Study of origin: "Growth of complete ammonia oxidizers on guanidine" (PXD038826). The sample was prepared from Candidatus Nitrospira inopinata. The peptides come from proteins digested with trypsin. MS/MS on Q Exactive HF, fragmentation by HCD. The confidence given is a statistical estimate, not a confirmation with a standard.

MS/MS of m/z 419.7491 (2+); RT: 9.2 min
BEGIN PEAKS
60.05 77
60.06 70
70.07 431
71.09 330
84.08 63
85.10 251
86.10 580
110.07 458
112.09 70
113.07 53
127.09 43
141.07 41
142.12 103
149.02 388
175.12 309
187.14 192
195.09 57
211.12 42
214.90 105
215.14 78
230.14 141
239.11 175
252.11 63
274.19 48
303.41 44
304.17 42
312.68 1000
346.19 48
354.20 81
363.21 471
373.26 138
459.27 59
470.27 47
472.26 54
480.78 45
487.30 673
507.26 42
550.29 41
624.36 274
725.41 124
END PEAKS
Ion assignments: y1 +R at 175.12 | y2 +V at 274.19 | y3 +V at 373.26 | y4 +N at 487.30 | y5 +H at 624.36 | y5++ at 312.68 | y6 +T at 725.41 | y6++ at 363.21 | b2 +IT at 215.14 | y4-NH3 at 470.27 | y5-NH3++ at 304.17 | y6-H2O++ at 354.20 | a2 at 187.14 | TH-CO internal at 211.12 | TH internal at 239.11 | HN internal at 252.11 | imm L/I at 86.10 | imm H at 110.07 | imm R-NH3 at 112.09
Call: ITHNVVR 0.99
Modifications: none
Molecular formula: C36H63N13O10
Mass error: +1.9 ppm
Backbone bonds with an ion: 6 of 6
Source protein: Hydroxylamine dehydrogenase (hao, A0A0S4KTM8)
Protein positions: 344-350
Protein's organism: Candidatus Nitrospira
Observed mass: 837.484 Da
Residues whose order the peaks leave open: none